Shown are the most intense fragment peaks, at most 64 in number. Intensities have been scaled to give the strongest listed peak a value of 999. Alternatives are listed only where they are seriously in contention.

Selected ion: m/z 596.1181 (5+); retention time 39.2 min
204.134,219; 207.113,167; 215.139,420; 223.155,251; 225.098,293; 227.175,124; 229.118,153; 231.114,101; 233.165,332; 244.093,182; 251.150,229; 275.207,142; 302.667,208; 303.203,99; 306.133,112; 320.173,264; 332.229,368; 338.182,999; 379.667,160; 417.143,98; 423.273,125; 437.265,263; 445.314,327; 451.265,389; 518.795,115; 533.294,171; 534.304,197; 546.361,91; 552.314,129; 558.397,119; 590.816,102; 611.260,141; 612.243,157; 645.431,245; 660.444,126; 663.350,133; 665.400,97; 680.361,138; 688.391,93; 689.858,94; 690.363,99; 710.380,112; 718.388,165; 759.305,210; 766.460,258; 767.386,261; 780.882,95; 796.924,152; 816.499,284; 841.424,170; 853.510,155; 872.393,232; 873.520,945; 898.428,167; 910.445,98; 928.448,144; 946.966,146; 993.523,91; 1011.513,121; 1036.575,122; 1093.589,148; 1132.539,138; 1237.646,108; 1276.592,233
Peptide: TIISHIPDDRLIMSFGSGYGGNSLLGKK
Confidence: near certain, 99%
PTMs: none
Elemental formula: C132H214N36O40S
Theoretical neutral mass: 2975.5539 Da
Matched intensity: 47%
Order not fixed by the main ion series: T1-I2, I3-H5, P7-S14, G21-N22
Identified fragments: [(338.18, "ISH internal"), (873.52, "y9"), (215.14, "b2"), (451.27, "IISH internal"), (332.23, "y3"), (445.31, "y4"), (816.50, "y8"), (320.17, "ISH-H2O internal"), (437.27, "y9²⁺"), (645.43, "y6"), (534.30, "b5-H2O"), (796.92, "b14²⁺"), (1093.59, "y11"), (275.21, "y2"), (552.31, "b5"), (1036.58, "y10"), (558.40, "y5"), (518.80, "y10²⁺"), (710.38, "PDDRLI internal"), (1237.65, "y13"), (590.82, "y12²⁺"), (665.40, "b6")]

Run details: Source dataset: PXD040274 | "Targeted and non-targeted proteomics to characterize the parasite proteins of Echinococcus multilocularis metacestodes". Species: Echinococcus multilocularis. The study characterises the proteome of in vitro grown Echinococcus multilocularis metacestodes, comparing vesicle tissue, vesicle fluid and conditioned culture medium, plus vesicle fluid from infected mice, and uses targeted proteomics to follow uptake of HA-tagged antigen B subunits. Experimental condition: material: metacestode vesicle tissue; method: nanoLC C18, Q Exactive, data-dependent label-free. Digestion protease: trypsin. Frag. method: HCD.